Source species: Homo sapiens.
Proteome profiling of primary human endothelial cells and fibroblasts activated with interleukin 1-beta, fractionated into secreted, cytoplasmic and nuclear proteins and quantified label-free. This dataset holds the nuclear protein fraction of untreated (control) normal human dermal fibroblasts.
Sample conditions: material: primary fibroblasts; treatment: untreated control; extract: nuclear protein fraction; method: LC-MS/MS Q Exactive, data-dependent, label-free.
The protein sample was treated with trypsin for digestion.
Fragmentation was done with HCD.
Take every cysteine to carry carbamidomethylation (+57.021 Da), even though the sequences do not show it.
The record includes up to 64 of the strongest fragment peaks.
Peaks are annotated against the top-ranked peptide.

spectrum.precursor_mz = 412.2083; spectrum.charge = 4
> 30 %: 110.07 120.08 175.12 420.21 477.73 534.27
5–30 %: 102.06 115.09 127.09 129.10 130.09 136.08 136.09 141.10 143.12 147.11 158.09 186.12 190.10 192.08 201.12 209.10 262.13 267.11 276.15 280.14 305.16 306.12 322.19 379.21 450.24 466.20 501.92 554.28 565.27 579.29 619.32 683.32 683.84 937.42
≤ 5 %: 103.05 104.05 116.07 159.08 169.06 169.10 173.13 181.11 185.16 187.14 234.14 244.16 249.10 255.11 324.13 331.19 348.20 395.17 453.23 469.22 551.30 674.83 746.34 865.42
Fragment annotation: {"y1": 175.12, "y2": 322.19, "y3": 453.23, "y4": 554.28, "y5": 683.32, "y6^2+": 420.21, "y7^2+": 477.73, "y8^2+": 534.27, "y10^2+": 619.32, "y11^2+": 683.84, "y12^3+": 501.92, "b3": 280.14, "b5": 466.20, "b6": 579.29, "y1-NH3": 158.09, "y2-NH3": 305.16, "y7-NH3": 937.42, "y7-NH3^2+": 469.22, "y11-H2O^2+": 674.83, "b3-H2O": 262.13, "a2": 115.09, "AH-CO internal": 181.11, "AH internal": 209.10, "HE-H2O internal": 249.10, "HE internal": 267.11, "HEG-H2O internal": 306.12, "HEG internal": 324.13, "AHEG internal": 395.17, "imm. E": 102.06, "imm. M": 104.05, "imm. H": 110.07, "imm. F": 120.08}
Call: AAHEGLIDRETMFR
Probability correct: 99%
Modifications: none | From protein: Dystonin (DST, Q03001) | Protein's organism: Homo sapiens | Precursor neutral mass: 1644.804 Da | Stretches of unproven order: none